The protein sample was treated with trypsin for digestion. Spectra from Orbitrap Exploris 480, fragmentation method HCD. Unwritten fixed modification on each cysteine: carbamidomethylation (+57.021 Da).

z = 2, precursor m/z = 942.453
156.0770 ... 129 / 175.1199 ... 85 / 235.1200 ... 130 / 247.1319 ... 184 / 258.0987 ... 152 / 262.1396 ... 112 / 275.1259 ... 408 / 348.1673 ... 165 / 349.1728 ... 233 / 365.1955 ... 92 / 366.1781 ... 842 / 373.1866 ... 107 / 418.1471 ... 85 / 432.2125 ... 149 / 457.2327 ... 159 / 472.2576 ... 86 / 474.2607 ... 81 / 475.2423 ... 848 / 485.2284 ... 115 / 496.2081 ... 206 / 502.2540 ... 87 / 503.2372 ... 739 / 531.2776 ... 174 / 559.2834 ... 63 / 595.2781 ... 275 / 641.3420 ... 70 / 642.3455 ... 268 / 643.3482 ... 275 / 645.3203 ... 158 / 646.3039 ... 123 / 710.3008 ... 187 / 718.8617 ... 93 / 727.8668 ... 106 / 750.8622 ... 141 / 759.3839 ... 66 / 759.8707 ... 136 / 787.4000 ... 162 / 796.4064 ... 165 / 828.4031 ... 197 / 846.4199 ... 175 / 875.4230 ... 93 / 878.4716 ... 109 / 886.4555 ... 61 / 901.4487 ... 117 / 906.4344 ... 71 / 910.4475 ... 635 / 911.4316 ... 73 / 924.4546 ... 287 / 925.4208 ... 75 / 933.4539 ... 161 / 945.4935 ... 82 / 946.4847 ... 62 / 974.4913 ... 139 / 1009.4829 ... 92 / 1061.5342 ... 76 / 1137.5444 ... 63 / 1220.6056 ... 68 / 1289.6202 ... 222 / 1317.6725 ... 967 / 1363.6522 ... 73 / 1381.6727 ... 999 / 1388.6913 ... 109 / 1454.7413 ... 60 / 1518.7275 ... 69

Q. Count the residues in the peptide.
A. Residues: 16.

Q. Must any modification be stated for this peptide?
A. Yes. The peptide carries the following: deamidation on N2 and oxidation on M13.

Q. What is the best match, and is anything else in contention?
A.
1) LN(deam)HHPFQVSIDVM(ox)SDK - 95%

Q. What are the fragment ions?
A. 262.1396 = y2, 349.1728 = y3, 496.2081 = y4, 595.2781 = y5, 710.3008 = y6, 1009.4829 = y9, 1137.5444 = y10, 1381.6727 = y12, 1518.7275 = y13, 759.8707 = y13^2, 828.4031 = y14^2, 366.1781 = b3, 503.2372 = b4, 875.4230 = b7, 974.4913 = b8, 1061.5342 = b9, 1289.6202 = b11, 645.3203 = b11^2, 1388.6913 = b12, 432.2125 = y4-CH4SO, 531.2776 = y5-CH4SO, 646.3039 = y6-CH4SO, 846.4199 = y8-CH4SO, 945.4935 = y9-CH4SO, 1317.6725 = y12-CH4SO, 1363.6522 = y12-H2O, 727.8668 = y13-CH4SO^2, 750.8622 = y13-H2O^2, 348.1673 = b3-H2O, 485.2284 = b4-H2O, 475.2423 = a4, 933.4539 = parent-H2O^2, 235.1200 = internal-HP, 247.1319 = internal-HH-CO, 275.1259 = internal-HH, 373.1866 = internal-PFQ, 472.2576 = internal-PFQV

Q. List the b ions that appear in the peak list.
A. b3, b4, b7, b8, b9, b11 and b12.

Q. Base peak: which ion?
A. The signal at m/z 1381.6727 corresponds to y12, namely the last 12 residues (PFQVSIDVMSDK), charge 1+.

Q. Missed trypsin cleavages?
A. There are none.

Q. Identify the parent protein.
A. Sex-specific storage-protein 1 (SP1, P09179), residues 508 to 523 (other genes whose proteins hold it: 1).